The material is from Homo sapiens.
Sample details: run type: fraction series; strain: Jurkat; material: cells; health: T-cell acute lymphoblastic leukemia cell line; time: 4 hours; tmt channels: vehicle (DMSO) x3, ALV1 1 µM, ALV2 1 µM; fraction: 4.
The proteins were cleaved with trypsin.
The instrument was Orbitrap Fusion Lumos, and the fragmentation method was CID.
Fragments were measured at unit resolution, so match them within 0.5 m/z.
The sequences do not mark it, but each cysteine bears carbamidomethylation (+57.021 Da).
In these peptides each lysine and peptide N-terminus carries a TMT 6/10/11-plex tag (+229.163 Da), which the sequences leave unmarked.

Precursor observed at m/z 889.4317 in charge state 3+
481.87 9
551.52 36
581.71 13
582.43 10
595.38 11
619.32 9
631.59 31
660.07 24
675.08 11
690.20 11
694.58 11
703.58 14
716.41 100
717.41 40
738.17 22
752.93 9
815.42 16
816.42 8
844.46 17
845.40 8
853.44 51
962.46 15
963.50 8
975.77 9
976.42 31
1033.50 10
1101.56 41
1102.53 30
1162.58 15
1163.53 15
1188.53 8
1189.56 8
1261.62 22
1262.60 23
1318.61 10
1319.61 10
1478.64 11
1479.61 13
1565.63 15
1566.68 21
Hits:
1) TQCPVFAEVGCSPCGAPDQK | 0.99
Formula: C107[13C]8H182N28[15N]2O36S3; Calculated mass: 2665.2704 Da; Intensity explained: 69%; Backbone bonds with an ion: 10 of 19; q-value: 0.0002; Taxon: Homo sapiens; Neutral mass: 2665.273 Da; Residues whose order the peaks leave open: T1-V5, P13-C14, G15-A16, P17-K20
Identified fragments: y4 (716.41), y6 (844.46), y8 (1101.56), y8^2 (551.52), y9 (1188.53), y10^2 (675.08), y11^2 (703.58), y12^2 (752.93), b5 (815.42), b6 (962.46), b6^2 (481.87), b7 (1033.50), b8 (1162.58), b9 (1261.62), b9^2 (631.59), b10 (1318.61), b10^2 (660.07), b11 (1478.64), b12 (1565.63), y3 or b3 (619.32), y16^2 or b16^2 (975.77), y4 13C (717.41), b5 13C (816.42), y6 13C (845.40), b6 13C (963.50), y8 13C (1102.53), b10 13C (1319.61)